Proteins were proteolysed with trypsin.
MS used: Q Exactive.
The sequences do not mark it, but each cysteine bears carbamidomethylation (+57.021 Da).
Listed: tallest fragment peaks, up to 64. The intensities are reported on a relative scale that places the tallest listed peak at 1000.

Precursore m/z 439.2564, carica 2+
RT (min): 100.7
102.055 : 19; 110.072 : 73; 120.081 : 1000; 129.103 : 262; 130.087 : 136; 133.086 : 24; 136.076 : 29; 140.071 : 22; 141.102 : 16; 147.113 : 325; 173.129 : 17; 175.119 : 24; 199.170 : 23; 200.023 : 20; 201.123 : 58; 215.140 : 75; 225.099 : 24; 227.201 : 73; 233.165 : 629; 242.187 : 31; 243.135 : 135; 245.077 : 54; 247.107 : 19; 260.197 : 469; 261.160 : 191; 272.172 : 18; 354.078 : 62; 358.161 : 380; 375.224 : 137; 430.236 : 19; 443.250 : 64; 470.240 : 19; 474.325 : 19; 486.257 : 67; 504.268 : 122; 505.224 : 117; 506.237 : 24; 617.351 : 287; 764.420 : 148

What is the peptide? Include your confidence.
LFIEDIK (confidence 99%)

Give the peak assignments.
* 102.06 = imm. E
* 120.08 = imm. F
* 129.10 = y1-H2O
* 130.09 = y1-NH3
* 147.11 = y1
* 215.14 = internal IE-CO
* 233.17 = a2
* 242.19 = y2-H2O
* 243.14 = internal IE
* 245.08 = internal ED
* 260.20 = y2
* 261.16 = b2
* 358.16 = internal IED
* 375.22 = y3
* 486.26 = y4-H2O
* 504.27 = y4
* 617.35 = y5
* 764.42 = y6